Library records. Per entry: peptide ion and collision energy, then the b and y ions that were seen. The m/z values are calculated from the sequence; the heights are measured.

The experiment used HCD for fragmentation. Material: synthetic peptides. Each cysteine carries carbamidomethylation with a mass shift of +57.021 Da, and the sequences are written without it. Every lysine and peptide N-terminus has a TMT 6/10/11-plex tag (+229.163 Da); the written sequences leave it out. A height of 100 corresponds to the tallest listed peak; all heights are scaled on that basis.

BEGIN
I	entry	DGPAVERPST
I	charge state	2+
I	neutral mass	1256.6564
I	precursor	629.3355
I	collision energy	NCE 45
mz:120.0655, y:8, ion:y1
mz:207.0975, y:6, ion:y2
mz:304.1503, y:36, ion:y3
mz:345.1971, y:71, ion:b1
mz:402.2186, y:29, ion:b2
mz:460.2514, y:26, ion:y4
mz:477.7639, y:53, ion:b7^2
mz:499.2714, y:6, ion:b3
mz:569.8063, y:15, ion:b9^2
mz:570.3085, y:88, ion:b4
mz:589.2940, y:8, ion:y5
mz:669.3769, y:56, ion:b5
mz:688.3624, y:5, ion:y6
mz:759.3995, y:5, ion:y7
mz:798.4195, y:37, ion:b6
mz:856.4523, y:15, ion:y8
mz:913.4738, y:100, ion:y9
END

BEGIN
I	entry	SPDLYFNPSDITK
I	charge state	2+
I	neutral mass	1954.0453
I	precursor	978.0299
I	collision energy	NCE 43
mz:317.2022, y:61, ion:b1
mz:376.2757, y:38, ion:y1
mz:477.3234, y:32, ion:y2
mz:529.2819, y:100, ion:b3
mz:590.4075, y:25, ion:y3
mz:642.3660, y:26, ion:b4
mz:705.4344, y:5, ion:y4
mz:792.4664, y:3, ion:y5
mz:805.4293, y:18, ion:b5
mz:889.5192, y:18, ion:y6
mz:952.4977, y:6, ion:b6
mz:1003.5621, y:3, ion:y7
mz:1066.5406, y:5, ion:b7
mz:1150.6306, y:2, ion:y8
END

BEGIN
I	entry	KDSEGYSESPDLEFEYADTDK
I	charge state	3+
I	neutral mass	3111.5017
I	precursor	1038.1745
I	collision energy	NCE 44
mz:351.7312, y:53, ion:b2^2
mz:376.2757, y:100, ion:y1
mz:395.2472, y:3, ion:b3^2
mz:459.7685, y:32, ion:b4^2
mz:488.2792, y:46, ion:b5^2
mz:491.3027, y:23, ion:y2
mz:569.8109, y:35, ion:b6^2
mz:587.4281, y:20, ion:b1
mz:592.3503, y:45, ion:y3
mz:613.3269, y:26, ion:b7^2
mz:677.8482, y:25, ion:b8^2
mz:702.4550, y:36, ion:b2
mz:707.3773, y:25, ion:y4
mz:721.3642, y:15, ion:b9^2
mz:778.4144, y:20, ion:y5
mz:789.4871, y:5, ion:b3
mz:827.4041, y:15, ion:b11^2
mz:918.5297, y:19, ion:b4
mz:941.4777, y:11, ion:y6
mz:975.5511, y:22, ion:b5
mz:1070.5204, y:5, ion:y7
mz:1138.6145, y:16, ion:b6
mz:1225.6465, y:9, ion:b7
mz:1354.6891, y:10, ion:b8
END

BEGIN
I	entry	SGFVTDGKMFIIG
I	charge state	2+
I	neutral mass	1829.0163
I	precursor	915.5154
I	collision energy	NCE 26
mz:189.1234, y:1, ion:y2
mz:317.2022, y:9, ion:b1
mz:374.2237, y:4, ion:b2
mz:521.2921, y:9, ion:b3
mz:620.3605, y:12, ion:b4
mz:625.8609, y:10, ion:b8^2
mz:691.3812, y:17, ion:b9^2
mz:721.4082, y:5, ion:b5
mz:764.9153, y:45, ion:b10^2
mz:821.4574, y:100, ion:b11^2
mz:836.4351, y:53, ion:b6
mz:877.9994, y:87, ion:b12^2
mz:994.5957, y:34, ion:y7
mz:1109.6227, y:2, ion:y8
mz:1210.6703, y:5, ion:y9
mz:1309.7388, y:2, ion:y10
END

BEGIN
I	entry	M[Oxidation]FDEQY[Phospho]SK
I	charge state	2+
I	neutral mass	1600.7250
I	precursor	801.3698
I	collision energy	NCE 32
mz:376.2757, y:77, ion:y1
mz:377.2056, y:74, ion:b1
mz:463.3078, y:59, ion:y2
mz:524.2740, y:24, ion:b2
mz:639.3010, y:100, ion:b3
mz:706.3374, y:44, ion:y3
mz:768.3436, y:28, ion:b4
mz:834.3960, y:20, ion:y4
mz:896.4022, y:14, ion:b5
mz:963.4386, y:47, ion:y5
mz:1078.4656, y:40, ion:y6
mz:1225.5339, y:69, ion:y7
END

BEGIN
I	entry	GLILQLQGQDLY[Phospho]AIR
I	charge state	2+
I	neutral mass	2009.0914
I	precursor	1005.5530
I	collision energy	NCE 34
mz:175.1190, y:52, ion:y1
mz:287.1917, y:26, ion:b1
mz:288.2030, y:8, ion:y2
mz:359.2401, y:14, ion:y3
mz:400.2757, y:84, ion:b2
mz:513.3598, y:100, ion:b3
mz:602.2698, y:10, ion:y4
mz:626.4438, y:63, ion:b4
mz:715.3539, y:67, ion:y5
mz:754.5024, y:62, ion:b5
mz:830.3808, y:11, ion:y6
mz:867.5865, y:31, ion:b6
mz:958.4394, y:2, ion:y7
mz:995.6451, y:26, ion:b7
mz:1015.4608, y:29, ion:y8
mz:1052.6665, y:6, ion:b8
mz:1143.5194, y:1, ion:y9
mz:1180.7251, y:7, ion:b9
mz:1256.6035, y:15, ion:y10
mz:1295.7521, y:17, ion:b10
mz:1384.6621, y:2, ion:y11
mz:1408.8362, y:2, ion:b11
mz:1497.7461, y:10, ion:y12
mz:1610.8302, y:3, ion:y13
END

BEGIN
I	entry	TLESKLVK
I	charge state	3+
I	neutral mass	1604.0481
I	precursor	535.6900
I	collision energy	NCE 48
mz:331.2179, y:75, ion:b1
mz:376.2757, y:100, ion:y1
mz:444.3019, y:41, ion:b2
mz:475.3441, y:51, ion:y2
mz:509.3209, y:19, ion:b5^2
mz:516.8627, y:9, ion:y5^2
mz:565.8629, y:11, ion:b6^2
mz:573.3445, y:55, ion:b3
mz:581.3840, y:4, ion:y6^2
mz:588.4282, y:36, ion:y3
mz:615.3971, y:5, ion:b7^2
mz:637.9260, y:6, ion:y7^2
mz:660.3766, y:24, ion:b4
END

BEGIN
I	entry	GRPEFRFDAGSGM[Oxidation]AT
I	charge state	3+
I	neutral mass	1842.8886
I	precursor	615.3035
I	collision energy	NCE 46
mz:120.0655, y:100, ion:y1
mz:191.1026, y:16, ion:y2
mz:222.1500, y:25, ion:b2^2
mz:287.1917, y:15, ion:b1
mz:335.1977, y:25, ion:b4^2
mz:408.7319, y:7, ion:b5^2
mz:443.2928, y:28, ion:b2
mz:486.7825, y:13, ion:b6^2
mz:560.3167, y:15, ion:b7^2
mz:617.8301, y:61, ion:b8^2
mz:653.3487, y:16, ion:b9^2
mz:669.3881, y:20, ion:b4
mz:681.8594, y:21, ion:b10^2
mz:725.3754, y:26, ion:b11^2
mz:753.8862, y:44, ion:b12^2
mz:816.4565, y:7, ion:b5
END

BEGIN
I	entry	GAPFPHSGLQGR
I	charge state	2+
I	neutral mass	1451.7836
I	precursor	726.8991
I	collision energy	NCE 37
mz:175.1190, y:33, ion:y1
mz:232.1404, y:9, ion:y2
mz:287.1917, y:49, ion:b1
mz:358.2288, y:100, ion:b2
mz:360.1990, y:9, ion:y3
mz:377.7014, y:11, ion:y7^2
mz:418.7345, y:15, ion:b6^2
mz:426.2278, y:8, ion:y8^2
mz:455.2816, y:14, ion:b3
mz:462.2505, y:13, ion:b7^2
mz:490.7612, y:23, ion:b8^2
mz:499.7620, y:3, ion:y9^2
mz:530.3045, y:13, ion:y5
mz:547.3032, y:11, ion:b9^2
mz:548.2883, y:3, ion:y10^2
mz:602.3500, y:73, ion:b4
mz:611.3325, y:7, ion:b10^2
mz:617.3365, y:23, ion:y6
mz:754.3954, y:11, ion:y7
mz:836.4617, y:9, ion:b6
mz:851.4482, y:56, ion:y8
mz:980.5151, y:4, ion:b8
mz:998.5167, y:6, ion:y9
mz:1093.5992, y:5, ion:b9
mz:1095.5695, y:65, ion:y10
END